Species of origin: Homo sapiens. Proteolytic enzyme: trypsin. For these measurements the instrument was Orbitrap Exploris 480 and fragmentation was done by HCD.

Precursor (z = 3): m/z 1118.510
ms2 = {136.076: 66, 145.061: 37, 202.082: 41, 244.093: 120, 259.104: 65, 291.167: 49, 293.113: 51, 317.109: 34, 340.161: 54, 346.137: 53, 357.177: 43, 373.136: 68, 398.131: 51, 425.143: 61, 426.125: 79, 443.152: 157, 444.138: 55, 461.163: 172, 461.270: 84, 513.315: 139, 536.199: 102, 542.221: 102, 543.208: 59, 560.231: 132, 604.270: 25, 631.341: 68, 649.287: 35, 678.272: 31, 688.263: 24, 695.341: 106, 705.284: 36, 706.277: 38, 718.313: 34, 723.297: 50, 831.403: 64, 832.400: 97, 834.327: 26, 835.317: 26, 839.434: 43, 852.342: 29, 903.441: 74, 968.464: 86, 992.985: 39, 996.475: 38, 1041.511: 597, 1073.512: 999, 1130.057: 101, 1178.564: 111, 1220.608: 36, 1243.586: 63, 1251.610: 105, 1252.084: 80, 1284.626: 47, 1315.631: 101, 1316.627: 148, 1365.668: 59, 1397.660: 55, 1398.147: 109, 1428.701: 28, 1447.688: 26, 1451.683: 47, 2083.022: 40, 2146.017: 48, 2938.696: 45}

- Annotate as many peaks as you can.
  y3 +GSK (291.17) | y5 +GL (461.27) | y7 +SM[Oxidation] (695.34) | y8 +H (832.40) | y9 +A (903.44) | y11 +FQ (1178.56) | y12 +H (1315.63) | y13 +L (1428.70) | y18++ (996.48) | y20 +PG (2146.02) | y20++ (1073.51) | y21++ +I (1130.06) | y23++ +NE (1251.61) | y25++ +YE (1397.66) | b2 +SG (145.06) | b3 +N (259.10) | b4 +S (346.14) | b5 +D (461.16) | b6 +V (560.23) | b7 +Y (723.30) | b8 +E (852.34) | y7-CH4SO (631.34) | y9-CH4SO (839.43) | y20-CH4SO++ (1041.51) | b5-H2O (443.15) | b5-NH3 (444.14) | b6-H2O (542.22) | b6-NH3 (543.21) | b7-H2O (705.28) | b7-NH3 (706.28) | b8-H2O (834.33) | b8-NH3 (835.32) | NS internal (202.08) | EN internal (244.09) | YE internal (293.11) | NSD internal (317.11) | PGGQ internal (340.16) | NEI internal (357.18) | ENE internal (373.14) | YENE internal (536.20) | PGGQYT internal (604.27) | imm(Y) (136.08) | y12 isotope (1316.63)

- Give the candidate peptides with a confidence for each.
  SGNSDVYENEIPGGQYTNLHFQAHSM[Oxidation]GLGSK, probability 0.99

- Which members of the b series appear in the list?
  b2, b3, b4, b5, b6, b7 and b8.

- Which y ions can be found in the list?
  y3, y5, y7, y8, y9, y11, y12, y13, y18, y20, y21, y23 and y25.